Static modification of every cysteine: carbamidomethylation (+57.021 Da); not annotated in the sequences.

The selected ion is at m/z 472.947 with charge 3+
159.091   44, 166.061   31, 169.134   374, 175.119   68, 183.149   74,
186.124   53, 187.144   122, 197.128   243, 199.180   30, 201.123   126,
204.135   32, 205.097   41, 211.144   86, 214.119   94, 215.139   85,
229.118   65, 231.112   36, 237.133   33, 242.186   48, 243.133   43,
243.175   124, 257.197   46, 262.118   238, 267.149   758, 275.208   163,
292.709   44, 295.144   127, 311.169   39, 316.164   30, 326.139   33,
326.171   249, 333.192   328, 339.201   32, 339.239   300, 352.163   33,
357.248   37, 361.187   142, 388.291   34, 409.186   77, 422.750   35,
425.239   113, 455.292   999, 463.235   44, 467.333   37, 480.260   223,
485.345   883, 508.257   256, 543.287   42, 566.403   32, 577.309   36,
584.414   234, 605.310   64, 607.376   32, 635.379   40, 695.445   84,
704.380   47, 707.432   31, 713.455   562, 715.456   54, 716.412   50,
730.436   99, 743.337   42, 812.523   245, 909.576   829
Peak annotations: int. VP-CO at 169.134 | int. PL-CO at 183.149 | int. VP at 197.128 | int. VE-CO at 201.123 | int. FG at 205.097 | int. PL at 211.144 | int. GGV at 214.119 | int. VE at 229.118 | int. LK at 242.186 | y4++ at 243.175 | y2-H2O at 257.197 | int. FGG at 262.118 | a2 at 267.149 | y2 at 275.208 | y5++ at 292.709 | b2 at 295.144 | int. GGVP at 311.169 | int. PVE at 326.171 | int. PLK at 339.239 | b3 at 352.163 | int. FGGV at 361.187 | y3 at 388.291 | b4 at 409.186 | int. VPVE at 425.239 | y8++ at 455.292 | y4-H2O at 467.333 | a5 at 480.260 | y4 at 485.345 | b5 at 508.257 | a6 at 577.309 | y5 at 584.414 | b6 at 605.310 | y12++ at 635.379 | y6-H2O at 695.445 | b7 at 704.380 | y6 at 713.455 | y7 at 812.523 | y8 at 909.576
Best candidate: FFGGVPVEVPLKK (very strong, 99%)
Mods: none
Elemental formula: C70H109N15O16
Calculated mass: 1415.8177 Da
Cleavages seen: 11 of 12
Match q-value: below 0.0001
Species: Aquifex aeolicus
Precursor neutral mass: 1415.819 Da
Order taken from the database: none

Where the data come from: The sample was sourced from Aquifex aeolicus. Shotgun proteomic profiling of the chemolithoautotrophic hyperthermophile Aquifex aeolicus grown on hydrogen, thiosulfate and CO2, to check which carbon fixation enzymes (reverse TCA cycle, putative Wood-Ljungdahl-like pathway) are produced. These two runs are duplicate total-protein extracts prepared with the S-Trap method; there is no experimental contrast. Conditions of this sample: strain: VF5; material: cells; medium: SME mineral medium with thiosulfate under H2/CO2; time: late exponential phase; extract: total protein extract (5% SDS), S-Trap digestion. The protease used was trypsin. MS2 spectra: HCD, acquired on Q Exactive.